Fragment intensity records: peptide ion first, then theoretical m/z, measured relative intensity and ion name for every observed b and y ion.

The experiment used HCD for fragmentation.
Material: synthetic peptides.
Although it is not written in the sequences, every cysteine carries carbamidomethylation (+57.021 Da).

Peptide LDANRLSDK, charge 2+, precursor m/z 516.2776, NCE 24
147.113	23	y_1
229.118	15	b_2
262.140	9	y_2
300.155	1	b_3
349.172	8	y_3
366.704	1	y_6^2
402.222	100	y_7^2
414.198	1	b_4
443.225	2	b_8^2
459.736	23	y_8^2
462.256	3	y_4
570.299	4	b_5
618.357	1	y_5
683.383	7	b_6
732.400	5	y_6
770.416	9	b_7
803.437	18	y_7
885.442	38	b_8
918.464	12	y_8

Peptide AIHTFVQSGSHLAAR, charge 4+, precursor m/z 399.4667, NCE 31
175.119	55	y_1
185.128	2	b_2
215.642	1	y_4^2
246.156	11	y_2
266.812	2	y_8^3
284.172	42	y_5^2
285.655	2	b_5^2
317.193	51	y_3
322.187	17	b_3
327.688	15	y_6^2
356.198	26	y_7^2
399.714	100	y_8^2
423.235	23	b_4
430.277	59	y_4
463.744	3	y_9^2
470.913	1	y_13^3
567.336	13	y_5
570.303	20	b_5
654.368	4	y_6
669.372	11	b_6
711.390	8	y_7
797.430	4	b_7
798.422	7	y_8

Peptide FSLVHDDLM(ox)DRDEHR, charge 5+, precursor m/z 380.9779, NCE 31
156.593	11	y_2^2
175.119	86	y_1
221.114	7	y_3^2
235.108	9	b_2
278.627	1	y_4^2
312.178	56	y_2
350.177	1	b_6^2
356.678	26	y_5^2
363.170	3	y_8^3
414.191	23	y_6^2
441.220	17	y_3
485.541	100	y_11^3
487.709	17	y_7^2
518.564	16	y_12^3
544.251	15	y_8^2
556.247	7	y_4
556.258	7	y_13^3
595.263	2	b_10^2
601.765	10	y_9^2
659.278	34	y_10^2
712.349	2	y_5
727.807	8	y_11^2
777.342	1	y_12^2

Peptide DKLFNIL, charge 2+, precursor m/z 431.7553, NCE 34
132.102	100	y_1
244.129	21	b_2
245.186	14	y_2
309.666	4	b_5^2
357.213	29	b_3
374.242	1	y_6^2
504.282	27	b_4
618.325	36	b_5
731.409	12	b_6

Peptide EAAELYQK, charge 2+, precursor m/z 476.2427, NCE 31
147.113	78	y_1
201.087	83	b_2
272.124	6	b_3
275.171	28	y_2
376.203	7	y_6^2
438.235	67	y_3
551.319	100	y_4
680.361	52	y_5
751.398	62	y_6
822.436	10	y_7

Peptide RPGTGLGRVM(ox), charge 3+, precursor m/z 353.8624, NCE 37
166.053	11	y_1
235.130	2	b_5^2
254.161	23	b_2
265.122	9	y_2
296.168	8	y_5^2
311.183	23	b_3
398.233	5	b_8^2
412.230	13	b_4
421.223	3	y_3
452.239	6	y_9^2
469.252	80	b_5
478.244	100	y_4
582.336	1	b_6
591.328	7	y_5
639.357	2	b_7
648.350	6	y_6

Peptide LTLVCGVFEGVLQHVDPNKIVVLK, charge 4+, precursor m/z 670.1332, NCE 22
147.113	2	y_1
215.139	34	b_2
328.223	8	b_3
427.292	17	b_4
455.808	32	y_8^2
534.663	1	y_14^3
553.670	3	y_15^3
562.856	2	y_10^2
587.322	5	b_5
596.684	4	y_16^3
631.385	3	y_11^2
644.344	3	b_6
645.707	14	y_17^3
678.730	3	y_18^3
695.414	4	y_12^2
697.737	21	y_19^3
743.412	6	b_7
751.080	100	y_20^3
751.956	5	y_13^2
777.411	3	b_14^2
784.103	46	y_21^3
801.490	2	y_14^2
821.798	57	y_22^3
830.001	13	y_15^2
844.473	2	b_23^3
855.480	11	y_23^3
884.459	11	b_16^2
890.480	2	b_8
894.523	9	y_16^2
968.057	13	y_17^2
1017.591	2	y_18^2
1019.523	3	b_9
1046.102	5	y_19^2
1126.117	4	y_20^2

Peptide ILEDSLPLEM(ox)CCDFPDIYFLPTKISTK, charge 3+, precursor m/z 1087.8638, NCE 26
147.113	1	y_1
227.175	25	b_2
248.160	1	y_2
335.193	4	y_3
356.218	7	b_3
387.740	2	y_7^2
444.282	2	y_8^2
448.277	3	y_4
471.245	8	b_4
517.816	1	y_9^2
558.277	25	b_5
576.372	1	y_5
599.348	4	y_10^2
655.890	2	y_11^2
671.361	19	b_6
677.419	1	y_6
713.403	1	y_12^2
761.929	8	y_13^2
768.414	1	b_7
774.472	28	y_7
835.464	3	y_14^2
881.498	1	b_8
887.556	7	y_8
892.977	1	y_15^2
972.992	1	y_16^2
1010.540	1	b_9
1034.625	5	y_9
1053.008	3	y_17^2
1126.525	6	y_18^2
1157.576	1	b_10
1191.047	6	y_19^2
1197.688	6	y_10
1247.589	3	y_20^2
1296.115	100	y_21^2
1310.772	4	y_11
1352.657	6	y_22^2
1396.173	4	y_23^2
1425.799	1	y_12
1453.687	5	y_24^2
1518.208	9	y_25^2
1522.852	7	y_13
1574.750	1	y_26^2
1592.664	1	b_13
1669.920	3	y_14
1739.733	1	b_14